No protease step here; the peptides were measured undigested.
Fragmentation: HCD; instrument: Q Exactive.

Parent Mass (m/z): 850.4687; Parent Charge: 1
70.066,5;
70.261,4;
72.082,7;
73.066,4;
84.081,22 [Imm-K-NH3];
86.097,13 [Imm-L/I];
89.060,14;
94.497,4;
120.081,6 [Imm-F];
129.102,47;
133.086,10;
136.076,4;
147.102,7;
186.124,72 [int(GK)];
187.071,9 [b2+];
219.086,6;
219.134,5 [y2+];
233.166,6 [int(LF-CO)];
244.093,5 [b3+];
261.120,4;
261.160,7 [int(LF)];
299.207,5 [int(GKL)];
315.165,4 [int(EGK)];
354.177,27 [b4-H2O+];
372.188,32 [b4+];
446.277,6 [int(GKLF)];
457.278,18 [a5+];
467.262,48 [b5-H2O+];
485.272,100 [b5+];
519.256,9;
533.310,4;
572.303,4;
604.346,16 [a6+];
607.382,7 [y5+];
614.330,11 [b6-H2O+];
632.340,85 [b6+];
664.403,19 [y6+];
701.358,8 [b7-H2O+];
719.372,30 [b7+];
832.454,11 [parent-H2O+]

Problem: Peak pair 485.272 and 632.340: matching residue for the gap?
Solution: The spacing comes out at 147.068. That corresponds to phenylalanine (F), residue mass 147.068.

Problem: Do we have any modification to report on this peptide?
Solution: No reportable modification.

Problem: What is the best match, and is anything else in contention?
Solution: GEGKLFSL
How sure: 99%

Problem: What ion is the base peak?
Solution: That peak, m/z 485.272, is b5+: the first 5 residues (GEGKL), charge 1+.

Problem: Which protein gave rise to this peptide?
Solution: Replication protein A 70 kDa DNA-binding subunit (RPA1, P27694), residues 217 to 224.

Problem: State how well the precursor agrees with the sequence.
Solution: The mass error is +2.1 ppm, as the calculated m/z is 850.4669.

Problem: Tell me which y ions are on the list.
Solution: y2, y5 and y6.